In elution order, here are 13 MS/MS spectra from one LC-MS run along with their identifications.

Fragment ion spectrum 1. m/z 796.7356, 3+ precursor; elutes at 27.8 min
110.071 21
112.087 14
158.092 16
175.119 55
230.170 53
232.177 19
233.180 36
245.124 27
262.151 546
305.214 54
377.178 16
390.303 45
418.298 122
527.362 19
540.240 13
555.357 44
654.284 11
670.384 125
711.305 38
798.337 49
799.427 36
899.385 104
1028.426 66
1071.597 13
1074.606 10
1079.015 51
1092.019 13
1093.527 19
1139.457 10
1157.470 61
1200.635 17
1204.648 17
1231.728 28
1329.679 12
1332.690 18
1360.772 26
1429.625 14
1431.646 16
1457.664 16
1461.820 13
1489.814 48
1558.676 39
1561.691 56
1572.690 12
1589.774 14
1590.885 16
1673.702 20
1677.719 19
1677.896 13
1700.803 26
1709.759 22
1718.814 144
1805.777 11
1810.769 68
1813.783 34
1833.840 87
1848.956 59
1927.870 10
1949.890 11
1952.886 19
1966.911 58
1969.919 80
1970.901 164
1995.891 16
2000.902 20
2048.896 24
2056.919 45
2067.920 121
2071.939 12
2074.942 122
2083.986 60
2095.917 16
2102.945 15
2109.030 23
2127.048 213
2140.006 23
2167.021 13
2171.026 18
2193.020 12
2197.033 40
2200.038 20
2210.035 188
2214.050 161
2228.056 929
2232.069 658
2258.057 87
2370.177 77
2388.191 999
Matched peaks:
| m/z | ion |
|---|---|
| 110.071 | H immonium |
| 112.087 | R-17 immonium |
| 158.092 | y1-17 |
| 175.119 | y1 |
| 245.124 | y2-17 |
| 262.151 | y2 |
| 305.214 | tag ion |
| 377.178 | y3 |
| 390.303 | a1 |
| 418.298 | b1 |
| 527.362 | a2 |
| 540.240 | y4 |
| 555.357 | b2 |
| 654.284 | y5 |
| 670.384 | b3 |
| 711.305 | y6 |
| 798.337 | y7 |
| 799.427 | b4 |
| 899.385 | y8 |
| 1028.426 | y9 |
| 1139.457 | y10-18 |
| 1157.470 | y10 |
| 1231.728 | b5 |
| 1360.772 | b6 |
| 1461.820 | a7 |
| 1489.814 | b7 |
| 1589.774 | y11 |
| 1677.896 | b9 |
| 1700.803 | y12-18 |
| 1718.814 | y12 |
| 1833.840 | y13 |
| 1848.956 | b11 |
| 1952.886 | y14-18 |
| 1970.901 | y14 |
| 2109.030 | b13-18 |
| 2127.048 | b13 |
| 2388.191 | prec |
Candidate: [TMTpro]-LHDEK[TMTpro]EETSGNYDSR
Confidence in the match: 99%

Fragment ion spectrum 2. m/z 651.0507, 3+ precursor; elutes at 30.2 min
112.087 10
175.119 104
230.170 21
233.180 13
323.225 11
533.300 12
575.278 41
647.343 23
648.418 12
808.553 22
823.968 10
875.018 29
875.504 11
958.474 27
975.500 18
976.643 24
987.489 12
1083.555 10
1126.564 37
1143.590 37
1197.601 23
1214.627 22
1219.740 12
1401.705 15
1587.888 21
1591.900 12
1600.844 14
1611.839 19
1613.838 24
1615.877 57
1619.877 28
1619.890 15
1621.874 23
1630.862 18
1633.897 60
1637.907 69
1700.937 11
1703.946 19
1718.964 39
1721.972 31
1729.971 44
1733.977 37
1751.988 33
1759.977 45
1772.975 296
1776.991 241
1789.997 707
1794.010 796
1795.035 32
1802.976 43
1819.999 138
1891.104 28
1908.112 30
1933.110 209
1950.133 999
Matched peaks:
| m/z | ion |
|---|---|
| 112.087 | R-17 immonium |
| 175.119 | y1 |
| 575.278 | y5 |
| 808.553 | b2 |
| 958.474 | y8-17 |
| 975.500 | y8 |
| 976.643 | b4 |
| 1126.564 | y10-17 |
| 1143.590 | y10 |
| 1197.601 | y11-17 |
| 1214.627 | y11 |
Candidate: [TMTpro]-K[TMTpro]APAPFRPSSER
Confidence in the match: 90%

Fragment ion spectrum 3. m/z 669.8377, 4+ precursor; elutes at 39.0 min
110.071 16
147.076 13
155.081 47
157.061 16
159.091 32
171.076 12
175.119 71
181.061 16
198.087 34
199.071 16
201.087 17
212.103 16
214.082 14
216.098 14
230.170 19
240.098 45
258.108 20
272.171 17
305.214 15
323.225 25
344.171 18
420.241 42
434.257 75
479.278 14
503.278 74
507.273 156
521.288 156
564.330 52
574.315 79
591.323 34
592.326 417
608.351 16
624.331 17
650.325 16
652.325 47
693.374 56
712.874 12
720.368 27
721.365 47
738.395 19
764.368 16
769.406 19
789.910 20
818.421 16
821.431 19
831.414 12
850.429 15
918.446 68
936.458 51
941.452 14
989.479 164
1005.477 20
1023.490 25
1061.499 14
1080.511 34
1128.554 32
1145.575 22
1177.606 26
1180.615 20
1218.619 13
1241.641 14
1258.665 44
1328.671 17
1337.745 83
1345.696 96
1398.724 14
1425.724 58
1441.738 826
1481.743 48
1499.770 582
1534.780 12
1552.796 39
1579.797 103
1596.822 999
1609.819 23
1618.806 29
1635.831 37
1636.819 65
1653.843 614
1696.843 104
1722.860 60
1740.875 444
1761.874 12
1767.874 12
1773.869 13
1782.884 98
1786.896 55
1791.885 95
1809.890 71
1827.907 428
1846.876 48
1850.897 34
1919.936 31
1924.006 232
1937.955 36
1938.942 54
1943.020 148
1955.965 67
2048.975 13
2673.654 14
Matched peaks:
| m/z | ion |
|---|---|
| 155.081 | int. GP |
| 159.091 | W immonium |
| 175.119 | y1 |
| 198.087 | int. QS-18 |
| 201.087 | int. AE |
| 212.103 | int. GPG |
| 216.098 | int. QS |
| 240.098 | int. EQ-18 |
| 258.108 | int. EQ |
| 305.214 | tag ion |
| 344.171 | y2-17 |
| 434.257 | b1 |
| 503.278 | b2-18 |
| 521.288 | b2 |
| 564.330 | a3 |
| 574.315 | b3-18 |
| 592.326 | b3 |
| 608.351 | int. PGPSLR |
| 650.325 | y5 |
| 693.374 | a4 |
| 712.874 | y12-18^2+ |
| 721.365 | b4 |
| 764.368 | y6 |
| 789.910 | y14-18^2+ |
| 818.421 | y15-18^2+ |
| 831.414 | b5-18 |
| 918.446 | b6-18 |
| 936.458 | b6 |
| 989.479 | y8 |
| 1005.477 | b7-18 |
| 1023.490 | b7 |
| 1080.511 | b8 |
| 1128.554 | y9-17 |
| 1145.575 | y9 |
| 1241.641 | y10-17 |
| 1258.665 | y10 |
| 1328.671 | y11-17 |
| 1345.696 | y11 |
| 1425.724 | y12-17 |
| 1499.770 | y13 |
| 1579.797 | y14-17 |
| 1596.822 | y14 |
| 1635.831 | y15-18 |
| 1636.819 | y15-17 |
| 1653.843 | y15 |
| 1722.860 | y16-18 |
| 1740.875 | y16 |
| 1767.874 | b15-17 |
| 1809.890 | y17-18 |
| 1827.907 | y17 |
| 1937.955 | y18-18 |
| 1938.942 | y18-17 |
| 1955.965 | y18 |
Candidate: [TMTpro]-ESAEQSSGPGPSLRPQNSTTWR
Confidence in the match: 99%

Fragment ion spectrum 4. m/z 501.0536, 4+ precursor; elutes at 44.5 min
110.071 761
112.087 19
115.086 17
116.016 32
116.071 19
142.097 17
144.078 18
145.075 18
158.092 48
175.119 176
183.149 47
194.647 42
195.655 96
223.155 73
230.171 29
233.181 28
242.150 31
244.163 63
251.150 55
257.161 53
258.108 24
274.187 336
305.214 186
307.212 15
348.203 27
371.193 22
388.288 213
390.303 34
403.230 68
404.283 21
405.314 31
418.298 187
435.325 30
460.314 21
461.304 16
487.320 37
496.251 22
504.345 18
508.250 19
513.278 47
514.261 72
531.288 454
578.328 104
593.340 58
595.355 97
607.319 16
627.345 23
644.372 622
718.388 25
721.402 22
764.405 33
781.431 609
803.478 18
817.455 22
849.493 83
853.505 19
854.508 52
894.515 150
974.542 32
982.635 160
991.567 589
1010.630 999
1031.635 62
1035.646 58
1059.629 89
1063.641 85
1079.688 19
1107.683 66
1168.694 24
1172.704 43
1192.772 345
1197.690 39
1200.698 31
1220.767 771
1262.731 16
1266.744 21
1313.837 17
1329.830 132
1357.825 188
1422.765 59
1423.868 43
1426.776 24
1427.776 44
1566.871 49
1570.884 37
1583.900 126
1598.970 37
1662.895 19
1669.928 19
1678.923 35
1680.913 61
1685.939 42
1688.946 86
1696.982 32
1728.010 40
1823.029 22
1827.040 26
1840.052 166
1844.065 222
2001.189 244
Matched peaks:
| m/z | ion |
|---|---|
| 110.071 | H immonium |
| 112.087 | R-17 immonium |
| 158.092 | y1-17 |
| 175.119 | y1 |
| 223.155 | int. LH-28 |
| 242.150 | int. IQ |
| 251.150 | int. LH |
| 257.161 | y2-17 |
| 258.108 | int. QE |
| 274.187 | y2 |
| 305.214 | tag ion |
| 348.203 | int. PLH |
| 371.193 | int. IQE |
| 390.303 | a1 |
| 403.230 | y3 |
| 418.298 | b1 |
| 508.250 | int. HIQE |
| 513.278 | y4-18 |
| 514.261 | y4-17 |
| 531.288 | y4 |
| 578.328 | b2 |
| 593.340 | int. C[Carbamidomethyl]K[TMTpro] |
| 627.345 | y5-17 |
| 644.372 | y5 |
| 718.388 | int. PLHIQE |
| 764.405 | y6-17 |
| 781.431 | y6 |
| 803.478 | int. C[Carbamidomethyl]K[TMTpro]PL |
| 894.515 | y7 |
| 974.542 | y8-17 |
| 982.635 | a3 |
| 991.567 | y8 |
| 1010.630 | b3 |
| 1079.688 | a4 |
| 1107.683 | b4 |
| 1192.772 | a5 |
| 1220.767 | b5 |
| 1329.830 | a6 |
| 1357.825 | b6 |
| 1423.868 | y9 |
| 1566.871 | y10-17 |
| 1583.900 | y10 |
| 1598.970 | b8 |
| 1728.010 | b9 |
| 2001.189 | prec |
Candidate: [TMTpro]-IC[Carbamidomethyl]K[TMTpro]PLHIQEVR
Confidence in the match: 99%

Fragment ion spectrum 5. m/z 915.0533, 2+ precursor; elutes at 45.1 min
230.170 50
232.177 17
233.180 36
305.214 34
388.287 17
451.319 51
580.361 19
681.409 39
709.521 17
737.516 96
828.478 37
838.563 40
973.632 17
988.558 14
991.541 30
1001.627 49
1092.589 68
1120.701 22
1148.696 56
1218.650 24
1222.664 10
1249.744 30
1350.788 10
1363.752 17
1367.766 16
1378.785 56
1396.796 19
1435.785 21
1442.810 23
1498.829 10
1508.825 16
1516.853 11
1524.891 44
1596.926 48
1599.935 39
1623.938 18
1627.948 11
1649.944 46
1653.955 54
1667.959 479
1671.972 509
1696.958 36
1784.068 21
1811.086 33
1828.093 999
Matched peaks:
| m/z | ion |
|---|---|
| 305.214 | tag ion |
| 451.319 | y1 |
| 580.361 | y2 |
| 681.409 | y3 |
| 709.521 | a1 |
| 737.516 | b1 |
| 828.478 | y4 |
| 838.563 | b2 |
| 973.632 | a3 |
| 991.541 | y5 |
| 1001.627 | b3 |
| 1092.589 | y6 |
| 1120.701 | a4 |
| 1148.696 | b4 |
| 1249.744 | b5 |
| 1350.788 | a6 |
| 1378.785 | b6 |
Candidate: [TMTpro]-K[TMTpro]TYFTEK[TMTpro]
Confidence in the match: 99%

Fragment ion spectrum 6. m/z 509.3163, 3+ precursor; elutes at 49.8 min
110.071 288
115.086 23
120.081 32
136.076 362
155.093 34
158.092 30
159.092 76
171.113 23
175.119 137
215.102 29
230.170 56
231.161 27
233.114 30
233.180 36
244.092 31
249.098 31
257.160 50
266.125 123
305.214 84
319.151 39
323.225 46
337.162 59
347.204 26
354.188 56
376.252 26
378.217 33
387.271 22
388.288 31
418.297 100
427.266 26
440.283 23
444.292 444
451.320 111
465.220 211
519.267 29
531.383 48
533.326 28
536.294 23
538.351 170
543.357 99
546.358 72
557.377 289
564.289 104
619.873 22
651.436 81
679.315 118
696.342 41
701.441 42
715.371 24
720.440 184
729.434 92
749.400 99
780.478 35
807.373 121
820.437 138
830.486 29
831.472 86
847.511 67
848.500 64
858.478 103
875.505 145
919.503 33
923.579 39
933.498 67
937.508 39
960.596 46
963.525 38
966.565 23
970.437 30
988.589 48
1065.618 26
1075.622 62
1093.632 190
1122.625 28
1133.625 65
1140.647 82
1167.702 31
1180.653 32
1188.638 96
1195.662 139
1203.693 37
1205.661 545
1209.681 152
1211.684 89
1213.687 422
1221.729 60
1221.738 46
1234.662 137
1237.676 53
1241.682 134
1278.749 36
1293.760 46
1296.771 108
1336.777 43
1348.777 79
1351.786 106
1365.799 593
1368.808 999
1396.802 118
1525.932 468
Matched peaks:
| m/z | ion |
|---|---|
| 159.092 | W immonium |
| 231.161 | b1^2+ |
| 305.214 | tag ion |
| 451.320 | y1 |
| 538.351 | y2 |
| 543.357 | b2-17 |
| 651.436 | y3 |
| 729.434 | b3-17 |
| 780.478 | y4 |
| 847.511 | a4 |
| 858.478 | b4-17 |
| 875.505 | b4 |
| 960.596 | a5 |
| 966.565 | y5 |
| 988.589 | b5 |
| 1065.618 | y6 |
| 1075.622 | b6 |
| 1525.932 | prec |
Candidate: [TMTpro]-RVWELSK[TMTpro]
Confidence in the match: 90%

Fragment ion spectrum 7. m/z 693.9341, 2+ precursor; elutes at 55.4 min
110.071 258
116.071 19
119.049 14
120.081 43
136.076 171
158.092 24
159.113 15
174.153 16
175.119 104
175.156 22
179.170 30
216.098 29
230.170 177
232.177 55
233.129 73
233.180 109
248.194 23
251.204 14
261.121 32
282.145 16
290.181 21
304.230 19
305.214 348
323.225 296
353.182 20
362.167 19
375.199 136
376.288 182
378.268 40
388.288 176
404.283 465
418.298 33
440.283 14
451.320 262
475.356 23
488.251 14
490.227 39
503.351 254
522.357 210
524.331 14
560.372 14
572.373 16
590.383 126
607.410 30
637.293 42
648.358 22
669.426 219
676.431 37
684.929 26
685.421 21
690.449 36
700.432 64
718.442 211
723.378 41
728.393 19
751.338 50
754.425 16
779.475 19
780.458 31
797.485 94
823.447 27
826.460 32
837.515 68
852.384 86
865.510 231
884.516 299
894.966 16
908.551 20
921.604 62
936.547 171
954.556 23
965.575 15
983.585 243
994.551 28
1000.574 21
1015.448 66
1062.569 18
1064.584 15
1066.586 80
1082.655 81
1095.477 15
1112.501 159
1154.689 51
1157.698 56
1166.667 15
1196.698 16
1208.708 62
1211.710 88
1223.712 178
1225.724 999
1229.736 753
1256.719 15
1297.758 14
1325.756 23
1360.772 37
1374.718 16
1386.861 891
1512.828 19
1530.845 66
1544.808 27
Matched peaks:
| m/z | ion |
|---|---|
| 120.081 | F immonium |
| 305.214 | tag ion |
| 376.288 | a1 |
| 404.283 | b1 |
| 451.320 | y1 |
| 475.356 | a2 |
| 503.351 | b2 |
| 522.357 | y2 |
| 572.373 | b3-18 |
| 590.383 | b3 |
| 669.426 | y3 |
| 684.929 | prec-18^2+ |
| 685.421 | prec-17^2+ |
| 690.449 | a4 |
| 700.432 | b4-18 |
| 718.442 | b4 |
| 779.475 | y4-18 |
| 780.458 | y4-17 |
| 797.485 | y4 |
| 837.515 | a5 |
| 865.510 | b5 |
| 884.516 | y5 |
| 908.551 | a6 |
| 936.547 | b6 |
| 965.575 | y6-18 |
| 983.585 | y6 |
| 1386.861 | prec |
Candidate: [TMTpro]-VVSQFAK[TMTpro]
Confidence in the match: 99%

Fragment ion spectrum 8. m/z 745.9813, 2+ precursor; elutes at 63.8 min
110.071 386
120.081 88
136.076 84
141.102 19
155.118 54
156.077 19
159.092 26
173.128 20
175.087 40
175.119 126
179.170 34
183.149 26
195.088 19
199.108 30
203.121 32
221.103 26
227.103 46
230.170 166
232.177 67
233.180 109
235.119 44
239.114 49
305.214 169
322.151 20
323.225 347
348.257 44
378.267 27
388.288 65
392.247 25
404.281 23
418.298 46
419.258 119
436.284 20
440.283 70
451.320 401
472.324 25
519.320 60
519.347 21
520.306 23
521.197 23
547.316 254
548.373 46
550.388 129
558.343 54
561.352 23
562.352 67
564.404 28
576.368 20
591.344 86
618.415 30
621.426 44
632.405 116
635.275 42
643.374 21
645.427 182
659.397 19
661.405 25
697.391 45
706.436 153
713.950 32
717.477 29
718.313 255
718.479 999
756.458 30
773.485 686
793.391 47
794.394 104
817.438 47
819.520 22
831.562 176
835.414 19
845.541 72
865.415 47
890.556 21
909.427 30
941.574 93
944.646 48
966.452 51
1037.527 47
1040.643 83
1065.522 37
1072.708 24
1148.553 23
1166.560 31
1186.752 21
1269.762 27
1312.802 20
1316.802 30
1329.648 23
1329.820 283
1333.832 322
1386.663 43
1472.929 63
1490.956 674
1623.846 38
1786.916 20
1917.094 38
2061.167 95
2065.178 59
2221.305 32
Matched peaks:
| m/z | ion |
|---|---|
| 305.214 | tag ion |
| 419.258 | b1 |
| 451.320 | y1 |
| 519.320 | a2 |
| 547.316 | b2 |
| 550.388 | y2 |
| 621.426 | y3 |
| 632.405 | a3 |
| 643.374 | b3-17 |
| 718.479 | y4 |
| 756.458 | b4-17 |
| 773.485 | b4 |
| 831.562 | y5 |
| 941.574 | b6 |
| 944.646 | y6 |
| 1040.643 | b7 |
| 1072.708 | y7 |
| 1490.956 | prec |
Candidate: [TMTpro]-NQLLPAVK[TMTpro]
Confidence in the match: 99%

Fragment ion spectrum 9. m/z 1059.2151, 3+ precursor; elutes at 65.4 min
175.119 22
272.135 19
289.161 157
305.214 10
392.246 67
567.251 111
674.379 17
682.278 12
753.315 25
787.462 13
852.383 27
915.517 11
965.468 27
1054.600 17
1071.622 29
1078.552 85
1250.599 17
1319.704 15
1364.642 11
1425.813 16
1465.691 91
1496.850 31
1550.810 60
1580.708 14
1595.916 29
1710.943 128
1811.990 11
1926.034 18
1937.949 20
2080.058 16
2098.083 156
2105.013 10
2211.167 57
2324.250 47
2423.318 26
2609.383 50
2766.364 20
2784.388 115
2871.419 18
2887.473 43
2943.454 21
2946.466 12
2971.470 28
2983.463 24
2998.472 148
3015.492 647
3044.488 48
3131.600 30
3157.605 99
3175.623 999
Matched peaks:
| m/z | ion |
|---|---|
| 175.119 | y1 |
| 272.135 | y2-17 |
| 289.161 | y2 |
| 305.214 | tag ion |
| 392.246 | b1 |
| 567.251 | y4 |
| 674.379 | b4 |
| 682.278 | y5 |
| 753.315 | y6 |
| 787.462 | b5 |
| 852.383 | y7 |
| 915.517 | b6 |
| 965.468 | y8 |
| 1054.600 | b7-17 |
| 1071.622 | b7 |
| 1078.552 | y9 |
| 1250.599 | y11 |
| 1364.642 | y12 |
| 1425.813 | b11 |
| 1465.691 | y13 |
| 1496.850 | b12 |
| 1580.708 | y14 |
| 1595.916 | b13 |
| 1710.943 | b14 |
| 1811.990 | b15 |
| 1926.034 | b16 |
| 2080.058 | b18-18 |
| 2098.083 | b18 |
| 2105.013 | y20 |
| 2211.167 | b19 |
| 2324.250 | b20 |
| 2423.318 | b21 |
| 2609.383 | b23 |
| 2766.364 | y26-18 |
| 2784.388 | y26 |
| 2887.473 | b25 |
| 3175.623 | prec |
Candidate: [TMTpro]-SPGQLQRPTGVAVDTNGDIIVADYDNR
Confidence in the match: 99%

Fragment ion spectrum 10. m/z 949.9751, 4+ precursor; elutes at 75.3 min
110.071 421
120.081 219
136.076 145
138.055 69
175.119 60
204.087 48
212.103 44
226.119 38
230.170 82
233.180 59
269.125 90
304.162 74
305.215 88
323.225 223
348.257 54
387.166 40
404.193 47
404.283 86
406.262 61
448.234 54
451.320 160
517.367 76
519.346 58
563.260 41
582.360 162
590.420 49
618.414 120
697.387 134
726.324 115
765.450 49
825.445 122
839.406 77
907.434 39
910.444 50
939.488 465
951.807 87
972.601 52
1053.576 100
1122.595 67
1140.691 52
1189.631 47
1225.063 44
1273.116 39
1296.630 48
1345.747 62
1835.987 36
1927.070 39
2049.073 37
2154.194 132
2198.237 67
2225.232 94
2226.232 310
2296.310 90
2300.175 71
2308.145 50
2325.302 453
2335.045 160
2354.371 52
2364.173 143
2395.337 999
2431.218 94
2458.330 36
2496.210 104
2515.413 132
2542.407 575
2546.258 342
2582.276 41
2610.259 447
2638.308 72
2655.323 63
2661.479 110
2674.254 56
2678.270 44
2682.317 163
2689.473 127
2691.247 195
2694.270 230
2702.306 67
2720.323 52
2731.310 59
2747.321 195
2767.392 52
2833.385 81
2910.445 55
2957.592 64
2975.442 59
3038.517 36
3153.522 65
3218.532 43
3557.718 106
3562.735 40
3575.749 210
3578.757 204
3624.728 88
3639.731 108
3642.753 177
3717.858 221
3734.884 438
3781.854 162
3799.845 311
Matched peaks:
| m/z | ion |
|---|---|
| 110.071 | H immonium |
| 305.215 | tag ion |
| 406.262 | b1 |
| 451.320 | y1 |
| 519.346 | b2 |
| 582.360 | y2 |
| 590.420 | a3 |
| 618.414 | b3 |
| 697.387 | y3 |
| 765.450 | b4 |
| 825.445 | y4 |
| 939.488 | y5 |
| 1122.595 | b7 |
| 1189.631 | y7 |
Candidate: [TMTpro]-TLVM[Oxidation]LDEQGEQLDRVEEGMNHINQDMK[TMTpro]
Confidence in the match: 90%

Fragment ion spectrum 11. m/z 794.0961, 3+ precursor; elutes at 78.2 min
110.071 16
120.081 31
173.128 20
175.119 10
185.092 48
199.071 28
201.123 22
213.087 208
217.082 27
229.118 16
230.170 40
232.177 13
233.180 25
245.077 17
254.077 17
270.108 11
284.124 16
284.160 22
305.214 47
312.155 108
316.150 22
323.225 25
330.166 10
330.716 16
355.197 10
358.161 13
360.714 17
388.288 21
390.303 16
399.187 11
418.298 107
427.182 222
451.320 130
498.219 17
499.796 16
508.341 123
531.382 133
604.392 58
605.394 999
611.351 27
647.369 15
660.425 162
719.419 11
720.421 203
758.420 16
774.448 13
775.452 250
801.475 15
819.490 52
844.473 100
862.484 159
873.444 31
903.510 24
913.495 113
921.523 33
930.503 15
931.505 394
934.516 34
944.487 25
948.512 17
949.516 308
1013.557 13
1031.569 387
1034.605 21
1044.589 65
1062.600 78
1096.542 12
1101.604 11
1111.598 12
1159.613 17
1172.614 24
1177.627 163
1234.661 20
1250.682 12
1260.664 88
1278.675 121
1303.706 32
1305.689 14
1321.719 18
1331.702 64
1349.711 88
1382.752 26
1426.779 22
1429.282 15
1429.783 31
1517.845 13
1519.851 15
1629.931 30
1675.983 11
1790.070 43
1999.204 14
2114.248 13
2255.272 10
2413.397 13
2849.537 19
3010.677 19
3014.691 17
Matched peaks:
| m/z | ion |
|---|---|
| 173.128 | int. SL-28 |
| 185.092 | int. PD-28 |
| 199.071 | int. DT-18 |
| 201.123 | int. SL |
| 213.087 | int. PD |
| 217.082 | int. DT |
| 229.118 | int. LD |
| 245.077 | int. ED |
| 270.108 | int. DPG |
| 284.124 | int. APD |
| 305.214 | tag ion |
| 312.155 | int. PDV |
| 316.150 | int. SLD |
| 330.166 | int. LDT |
| 358.161 | int. LED |
| 360.714 | y4^2+ |
| 390.303 | a1 |
| 418.298 | b1 |
| 427.182 | int. PDVD |
| 451.320 | y1 |
| 508.341 | y2 |
| 531.382 | b2 |
| 605.394 | y3 |
| 660.425 | b3 |
| 720.421 | y4 |
| 775.452 | b4 |
| 801.475 | y5-18 |
| 819.490 | y5 |
| 844.473 | b5-18 |
| 862.484 | b5 |
| 921.523 | a6 |
| 931.505 | b6-18 |
| 934.516 | y6 |
| 949.516 | b6 |
| 1013.557 | y7-18 |
| 1031.569 | y7 |
| 1034.605 | a7 |
| 1044.589 | b7-18 |
| 1062.600 | b7 |
| 1159.613 | b8-18 |
| 1177.627 | b8 |
| 1250.682 | a9 |
| 1260.664 | b9-18 |
| 1278.675 | b9 |
| 1321.719 | a10 |
| 1331.702 | b10-18 |
| 1349.711 | b10 |
Candidate: [TMTpro]-LLEDSSLDTAPDVDPGK[TMTpro]
Confidence in the match: 99%

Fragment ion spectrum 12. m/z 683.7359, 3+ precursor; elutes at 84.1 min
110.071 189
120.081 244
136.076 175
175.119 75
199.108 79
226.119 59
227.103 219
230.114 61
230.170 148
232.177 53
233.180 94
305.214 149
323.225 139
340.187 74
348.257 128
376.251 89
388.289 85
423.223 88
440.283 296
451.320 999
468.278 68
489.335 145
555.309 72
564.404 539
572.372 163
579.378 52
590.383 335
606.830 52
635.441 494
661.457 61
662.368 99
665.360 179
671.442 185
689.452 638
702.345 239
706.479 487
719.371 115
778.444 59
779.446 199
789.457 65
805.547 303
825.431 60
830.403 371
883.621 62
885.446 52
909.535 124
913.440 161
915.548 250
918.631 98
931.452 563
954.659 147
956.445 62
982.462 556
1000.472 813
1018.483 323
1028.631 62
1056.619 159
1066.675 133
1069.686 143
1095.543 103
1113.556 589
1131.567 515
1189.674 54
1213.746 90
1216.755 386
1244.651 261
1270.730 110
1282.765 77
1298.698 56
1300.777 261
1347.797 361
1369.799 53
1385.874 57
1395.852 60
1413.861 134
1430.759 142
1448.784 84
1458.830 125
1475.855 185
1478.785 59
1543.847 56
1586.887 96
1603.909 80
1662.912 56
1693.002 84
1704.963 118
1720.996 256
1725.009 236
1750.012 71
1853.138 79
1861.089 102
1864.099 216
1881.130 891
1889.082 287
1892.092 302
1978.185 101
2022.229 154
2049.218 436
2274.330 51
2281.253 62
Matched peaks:
| m/z | ion |
|---|---|
| 136.076 | Y immonium |
| 230.114 | int. QT |
| 305.214 | tag ion |
| 440.283 | a1 |
| 451.320 | y1 |
| 468.278 | b1 |
| 555.309 | b2 |
| 564.404 | y2 |
| 635.441 | y3 |
| 689.452 | y4-17 |
| 702.345 | b3 |
| 706.479 | y4 |
| 805.547 | y5 |
| 830.403 | b4 |
| 913.440 | b5-18 |
| 918.631 | y6 |
| 931.452 | b5 |
| 1000.472 | b6-18 |
| 1018.483 | b6 |
| 1113.556 | b7-18 |
| 1131.567 | b7 |
| 1244.651 | b8 |
Candidate: [TMTpro]-YSM[Oxidation]QTSLIVAALK[TMTpro]
Confidence in the match: 99%

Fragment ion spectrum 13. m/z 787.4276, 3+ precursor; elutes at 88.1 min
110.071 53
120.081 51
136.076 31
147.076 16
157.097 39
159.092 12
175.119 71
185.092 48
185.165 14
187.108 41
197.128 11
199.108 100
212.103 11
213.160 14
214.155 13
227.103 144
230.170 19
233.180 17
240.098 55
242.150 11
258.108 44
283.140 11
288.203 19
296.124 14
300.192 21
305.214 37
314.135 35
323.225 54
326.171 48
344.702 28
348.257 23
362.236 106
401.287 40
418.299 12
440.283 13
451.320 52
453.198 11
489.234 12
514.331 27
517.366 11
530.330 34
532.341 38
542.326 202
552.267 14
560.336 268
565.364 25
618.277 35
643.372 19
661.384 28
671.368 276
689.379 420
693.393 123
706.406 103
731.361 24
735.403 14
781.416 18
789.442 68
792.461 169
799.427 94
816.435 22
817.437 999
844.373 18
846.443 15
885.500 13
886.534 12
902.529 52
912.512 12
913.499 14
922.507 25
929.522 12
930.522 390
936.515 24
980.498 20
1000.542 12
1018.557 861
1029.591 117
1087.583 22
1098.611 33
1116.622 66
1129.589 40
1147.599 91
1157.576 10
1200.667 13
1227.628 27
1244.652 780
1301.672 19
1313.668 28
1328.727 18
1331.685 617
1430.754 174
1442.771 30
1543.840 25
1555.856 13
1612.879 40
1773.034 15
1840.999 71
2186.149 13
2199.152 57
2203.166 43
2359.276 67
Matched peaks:
| m/z | ion |
|---|---|
| 136.076 | Y immonium |
| 157.097 | int. SP-28 |
| 175.119 | y1 |
| 185.092 | int. SP |
| 185.165 | int. LV-28 |
| 187.108 | int. VS |
| 199.108 | int. PT |
| 213.160 | int. LV |
| 214.155 | int. QL-28 |
| 227.103 | int. PE |
| 240.098 | int. EQ-18 |
| 242.150 | int. QL |
| 258.108 | int. EQ |
| 288.203 | y2 |
| 296.124 | int. SPE-18 |
| 300.192 | int. LVS |
| 305.214 | tag ion |
| 314.135 | int. SPE |
| 326.171 | int. PEV |
| 362.236 | b1 |
| 401.287 | y3 |
| 453.198 | int. PEPE |
| 489.234 | int. PEVY |
| 530.330 | y4 |
| 532.341 | a3 |
| 542.326 | b3-18 |
| 552.267 | int. PEPEV |
| 560.336 | b3 |
| 618.277 | int. PEVYE |
| 661.384 | a4 |
| 671.368 | b4-18 |
| 689.379 | b4 |
| 693.393 | y5 |
| 731.361 | int. PEVYEI |
| 789.442 | a5 |
| 792.461 | y6 |
| 799.427 | b5-18 |
| 817.437 | b5 |
| 902.529 | a6 |
| 912.512 | b6-18 |
| 913.499 | b6-17 |
| 930.522 | b6 |
| 1000.542 | y8-18 |
| 1018.557 | y8 |
| 1029.591 | b7 |
| 1098.611 | b8-18 |
| 1116.622 | b8 |
| 1129.589 | y9-18 |
| 1147.599 | y9 |
| 1227.628 | y10-17 |
| 1244.652 | y10 |
| 1313.668 | y11-18 |
| 1331.685 | y11 |
| 1430.754 | y12 |
| 1543.840 | y13 |
| 2186.149 | b17 |
Candidate: [TMTpro]-GPTEQLVSPEPEVYEILR
Confidence in the match: 99%

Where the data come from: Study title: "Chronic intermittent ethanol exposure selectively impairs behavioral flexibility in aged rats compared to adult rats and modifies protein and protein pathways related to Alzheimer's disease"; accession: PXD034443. Biological source: Rattus norvegicus. Sample conditions: material: hippocampus; time: aged (70 weeks old at start); tmt mix: ethanol gavage and water gavage rats; fraction: 16. Proteins were proteolysed with trypsin. Note that the instrument was Q Exactive HF.